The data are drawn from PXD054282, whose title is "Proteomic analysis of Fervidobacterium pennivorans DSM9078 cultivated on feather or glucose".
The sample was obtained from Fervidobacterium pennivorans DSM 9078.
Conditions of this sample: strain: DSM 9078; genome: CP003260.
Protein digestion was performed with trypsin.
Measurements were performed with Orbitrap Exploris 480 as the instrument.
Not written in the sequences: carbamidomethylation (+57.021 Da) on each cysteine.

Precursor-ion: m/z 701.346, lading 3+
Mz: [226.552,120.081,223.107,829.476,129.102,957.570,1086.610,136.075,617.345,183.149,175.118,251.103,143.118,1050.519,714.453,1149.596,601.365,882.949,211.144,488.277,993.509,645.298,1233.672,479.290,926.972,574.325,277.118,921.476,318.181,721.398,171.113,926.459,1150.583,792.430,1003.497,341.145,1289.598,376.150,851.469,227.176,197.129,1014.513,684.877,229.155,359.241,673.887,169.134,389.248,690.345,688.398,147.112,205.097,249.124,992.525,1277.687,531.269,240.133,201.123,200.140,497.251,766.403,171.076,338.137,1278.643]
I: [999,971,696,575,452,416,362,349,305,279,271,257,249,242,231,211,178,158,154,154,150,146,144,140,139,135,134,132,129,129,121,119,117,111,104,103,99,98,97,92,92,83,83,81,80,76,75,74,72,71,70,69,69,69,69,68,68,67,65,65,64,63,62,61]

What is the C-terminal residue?
Arginine, written R.

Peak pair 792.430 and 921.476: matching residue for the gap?
That is a gap of 129.046, so it matches glutamate (E) (residue mass 129.043).

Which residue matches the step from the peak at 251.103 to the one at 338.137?
Measured gap 87.034 versus residue mass 87.032: a match to serine (S).

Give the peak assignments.
175.118 -> y1 +R, 389.248 -> y3 +IT, 574.325 -> y5 +NA, 721.398 -> y6 +F, 792.430 -> y7 +A, 921.476 -> y8 +E, 1050.519 -> y9 +E, 1149.596 -> y10 +V, 1277.687 -> y11 +K, 882.949 -> y15(2+), 926.459 -> y16(2+) +S, 251.103 -> b2 +SY, 338.137 -> b3 +S, 223.107 -> a2, 341.145 -> int(PEN), 120.081 -> F immonium, 136.075 -> Y immonium

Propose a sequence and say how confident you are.
SYSPENFKVEEAFNAITR (confidence 99%)

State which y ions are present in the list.
y1, y3, y5, y6, y7, y8, y9, y10, y11, y15 and y16.

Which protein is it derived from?
Cytosine deaminase-like metal-dependent hydrolase (Ferpe_0759, H9UBI4), residues 304 to 321.